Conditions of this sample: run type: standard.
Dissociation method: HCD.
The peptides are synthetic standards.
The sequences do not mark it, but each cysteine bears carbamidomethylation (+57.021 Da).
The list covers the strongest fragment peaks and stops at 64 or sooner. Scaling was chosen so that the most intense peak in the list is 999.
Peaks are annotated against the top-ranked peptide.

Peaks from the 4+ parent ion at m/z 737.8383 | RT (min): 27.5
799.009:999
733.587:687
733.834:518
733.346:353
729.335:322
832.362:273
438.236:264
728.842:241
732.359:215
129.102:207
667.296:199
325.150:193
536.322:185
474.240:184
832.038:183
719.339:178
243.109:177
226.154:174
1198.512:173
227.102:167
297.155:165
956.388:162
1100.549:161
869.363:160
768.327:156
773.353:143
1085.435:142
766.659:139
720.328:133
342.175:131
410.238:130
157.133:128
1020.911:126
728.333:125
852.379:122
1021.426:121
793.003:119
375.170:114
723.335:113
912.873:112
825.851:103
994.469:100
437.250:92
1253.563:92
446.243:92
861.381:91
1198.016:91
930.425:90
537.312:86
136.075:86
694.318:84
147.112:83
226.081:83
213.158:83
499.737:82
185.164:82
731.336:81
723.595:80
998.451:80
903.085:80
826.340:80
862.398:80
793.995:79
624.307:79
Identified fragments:
y21^3 799.009
p-NH3^4 733.587
p-NH3^4 iso1 733.834
p-H2O^4 733.346
b4-NH3 438.236
y6 732.359
y1-H2O 129.102
y11^2 667.296
b3-NH3 325.150
b5-H2O 536.322
y22^3 832.038
b2 243.109
int(PK) 226.154
y21^2 iso1 1198.512
y17^2 956.388
y15^2 869.363
y13^2 768.327
y19^2 1085.435
y20^3 766.659
b3 342.175
y18^2 1020.911
y16^2 912.873
y14^2 825.851
b4-H2O 437.250
b8-NH3^2 446.243
y21^2 1198.016
b5-NH3 537.312
y1 147.112
b2-NH3 226.081
int(VL) 213.158
y8^2 499.737
int(VL-CO) 185.164
y8 998.451
ID: QNVLVPKEESSSDSDMGFHESQQNQK
Certainty: 0.99
Competing matches: none
Modified residues: none; Elemental formula: C121H190N36O48S; Monoisotopic mass: 2947.3254 Da; Precursor error: -0.4 ppm; Matched intensity: 62%; Bonds covered: 16 of 25; Observed mass: 2947.324 Da; Order taken from the database: Q1-N2, S14-D15, M16-F18, H19-E20, S21-Q25